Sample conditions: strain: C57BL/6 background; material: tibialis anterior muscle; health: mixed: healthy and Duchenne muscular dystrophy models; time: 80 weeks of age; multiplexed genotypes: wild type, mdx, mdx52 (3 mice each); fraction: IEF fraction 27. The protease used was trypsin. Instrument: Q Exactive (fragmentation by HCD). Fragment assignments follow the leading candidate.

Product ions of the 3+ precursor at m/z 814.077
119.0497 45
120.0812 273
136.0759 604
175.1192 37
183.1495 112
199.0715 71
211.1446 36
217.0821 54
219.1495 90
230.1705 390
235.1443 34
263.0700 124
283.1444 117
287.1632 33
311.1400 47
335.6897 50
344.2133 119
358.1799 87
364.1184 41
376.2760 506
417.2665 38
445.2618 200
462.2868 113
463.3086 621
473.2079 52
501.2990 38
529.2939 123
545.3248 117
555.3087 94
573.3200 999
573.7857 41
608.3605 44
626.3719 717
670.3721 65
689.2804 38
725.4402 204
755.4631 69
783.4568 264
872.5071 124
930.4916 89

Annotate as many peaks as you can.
{"376.2760": "y1 +K[+229.1629]", "463.3086": "y2 +S", "626.3719": "y3 +Y", "725.4402": "y4 +V", "872.5071": "y5 +F", "344.2133": "b1 +[+229.1629]-N", "445.2618": "b2 +T", "573.3200": "b3 +Q", "670.3721": "b4 +P", "783.4568": "b5 +I", "930.4916": "b6 +M[+15.9949]", "608.3605": "y3-H2O", "555.3087": "b3-H2O", "417.2665": "a2", "545.3248": "a3", "755.4631": "a5", "183.1495": "internal PI-CO", "199.0715": "internal DT-H2O", "211.1446": "internal PI", "217.0821": "internal DT", "263.0700": "internal M[+15.9949]D", "283.1444": "internal YF-CO", "311.1400": "internal YF", "358.1799": "internal PIM[+15.9949]", "364.1184": "internal M[+15.9949]DT", "473.2079": "internal PIM[+15.9949]D", "689.2804": "internal PIM[+15.9949]DTD", "120.0812": "imm. F", "136.0759": "imm. Y", "230.1705": "whole tag"}

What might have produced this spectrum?
[+229.1629]-NTQPIM[+15.9949]DTDGSYFVYSK[+229.1629], probability 99%